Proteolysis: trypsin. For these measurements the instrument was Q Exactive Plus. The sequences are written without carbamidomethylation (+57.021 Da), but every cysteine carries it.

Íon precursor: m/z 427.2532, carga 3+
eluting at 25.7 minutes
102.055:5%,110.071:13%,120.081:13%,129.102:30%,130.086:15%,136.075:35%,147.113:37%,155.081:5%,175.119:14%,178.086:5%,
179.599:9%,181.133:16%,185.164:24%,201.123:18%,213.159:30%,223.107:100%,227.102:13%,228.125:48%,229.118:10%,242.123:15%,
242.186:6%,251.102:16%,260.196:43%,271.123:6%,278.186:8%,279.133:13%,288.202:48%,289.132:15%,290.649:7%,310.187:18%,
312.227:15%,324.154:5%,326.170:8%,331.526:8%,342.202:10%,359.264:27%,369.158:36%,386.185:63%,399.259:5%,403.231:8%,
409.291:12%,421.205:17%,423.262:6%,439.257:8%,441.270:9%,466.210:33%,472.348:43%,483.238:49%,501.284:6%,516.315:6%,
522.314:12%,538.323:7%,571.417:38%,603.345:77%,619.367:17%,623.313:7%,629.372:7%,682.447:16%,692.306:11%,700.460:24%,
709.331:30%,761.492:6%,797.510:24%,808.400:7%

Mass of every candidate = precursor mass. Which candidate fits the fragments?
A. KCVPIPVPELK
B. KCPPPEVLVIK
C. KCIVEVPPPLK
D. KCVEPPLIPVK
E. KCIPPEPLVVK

B
How many b and y ions match? 3 for A, 15 for B, 4 for C, 2 for D and 2 for E.

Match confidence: 99%
Fragment matches:
mz,ion
147.113,y1+ +K
260.196,y2+ +I
359.264,y3+ +V
472.348,y4+ +L
571.417,y5+ +V
700.460,y6+ +E
797.510,y7+ +P
399.259,y7++
289.132,b2+ +KC
386.185,b3+ +P
483.238,b4+ +P
242.123,b4++
290.649,b5++ +P
709.331,b6+ +E
808.400,b7+ +V
129.102,y1-H2O+
130.086,y1-NH3+
242.186,y2-H2O+
682.447,y6-H2O+
271.123,b2-H2O+
369.158,b3-NH3+
466.210,b4-NH3+
692.306,b6-NH3+
185.164,int VL-CO
201.123,int EV-CO
213.159,int VL
227.102,int PE
229.118,int EV
312.227,int VLV
324.154,int PPE
326.170,int PEV
342.202,int EVL
421.205,int PPPE
439.257,int PEVL
441.270,int EVLV
538.323,int PEVLV
102.055,imm. E